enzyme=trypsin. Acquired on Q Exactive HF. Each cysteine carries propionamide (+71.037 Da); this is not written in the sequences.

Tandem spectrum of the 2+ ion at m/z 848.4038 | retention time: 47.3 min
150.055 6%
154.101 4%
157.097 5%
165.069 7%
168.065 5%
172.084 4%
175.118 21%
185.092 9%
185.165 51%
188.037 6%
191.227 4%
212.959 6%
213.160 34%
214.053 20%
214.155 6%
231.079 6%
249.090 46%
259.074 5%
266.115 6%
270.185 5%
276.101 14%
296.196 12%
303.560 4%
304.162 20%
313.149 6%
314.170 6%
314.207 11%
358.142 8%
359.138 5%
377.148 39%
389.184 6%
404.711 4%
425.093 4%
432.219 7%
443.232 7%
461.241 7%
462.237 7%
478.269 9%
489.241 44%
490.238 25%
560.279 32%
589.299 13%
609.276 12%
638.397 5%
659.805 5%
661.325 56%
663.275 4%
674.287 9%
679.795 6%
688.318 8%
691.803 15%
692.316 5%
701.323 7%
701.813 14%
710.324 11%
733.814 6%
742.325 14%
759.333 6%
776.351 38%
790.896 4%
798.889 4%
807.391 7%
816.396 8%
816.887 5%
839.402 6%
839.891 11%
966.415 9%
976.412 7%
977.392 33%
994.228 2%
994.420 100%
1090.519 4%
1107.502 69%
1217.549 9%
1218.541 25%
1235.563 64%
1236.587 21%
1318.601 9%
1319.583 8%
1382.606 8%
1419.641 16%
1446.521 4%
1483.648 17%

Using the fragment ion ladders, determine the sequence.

The precursor m/z of 848.4038 at charge 2+ translates to a neutral mass of 1694.793 Da.

Series: y; read from: C-terminus; start: water plus a proton (19.018):
y1 175.118: +156.100 = R
y2 304.162: +129.044 = E
y3 432.219: +128.057 = Q
y4 489.241: +57.022 = G
y5 560.279: +71.038 = A
y6 661.325: +101.046 = T
y7 776.351: +115.026 = D
y 994.420: +218.069 = a gap (could be A + M(+15.99), or M + S, in either order)
y 1107.502: +113.082 = L/I
y 1235.563: +128.061 = Q
y 1382.606: +147.043 = M(+15.99)
y 1483.648: +101.042 = T
Spacing between the final y ion and MH+: 212.15 = a gap (could be L/I + V, in either order)

b-ion series, N-terminus onward, starting at 1.007 (a proton):
b2 213.160: +212.153 = a gap (could be L/I + V, in either order)
b3 314.207: +101.047 = T
b4 461.241: +147.034 = M(+15.99)
b5 589.299: +128.058 = Q

These steps get as far as {212.153}TM[+15.9949]QL{218.069}DTAGQER, leaving the gaps open. L = Leu or Ile.

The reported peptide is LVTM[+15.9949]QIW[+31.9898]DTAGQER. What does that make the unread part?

LV weighs 212.152, for the gap of 212.153.
W[+31.9898] weighs 218.069, for the gap of 218.069.
Calculated mass 1694.793 Da; observed 1694.793 Da.

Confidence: probable
Ion assignments:
175.118 y(1)+
304.162 y(2)+
432.219 y(3)+
489.241 y(4)+
560.279 y(5)+
661.325 y(6)+
776.351 y(7)+
994.420 y(8)+
1107.502 y(9)+
1235.563 y(10)+
1382.606 y(11)+
691.803 y(11)++
1483.648 y(12)+
742.325 y(12)++
213.160 b(2)+
314.207 b(3)+
461.241 b(4)+
589.299 b(5)+
759.333 y(7)-NH3+
976.412 y(8)-H2O+
977.392 y(8)-NH3+
1217.549 y(10)-H2O+
1218.541 y(10)-NH3+
609.276 y(10)-H2O++
1318.601 y(11)-CH4SO+
659.805 y(11)-CH4SO++
1419.641 y(12)-CH4SO+
710.324 y(12)-CH4SO++
733.814 y(12)-NH3++
296.196 b(3)-H2O+
443.232 b(4)-H2O+
185.165 a(2)+
839.402 parent-H2O++
839.891 parent-NH3++
231.079 internal TM[+15.9949]-H2O
249.090 internal TM[+15.9949]
276.101 internal M[+15.9949]Q
359.138 internal TM[+15.9949]Q-H2O
377.148 internal TM[+15.9949]Q
389.184 internal M[+15.9949]QI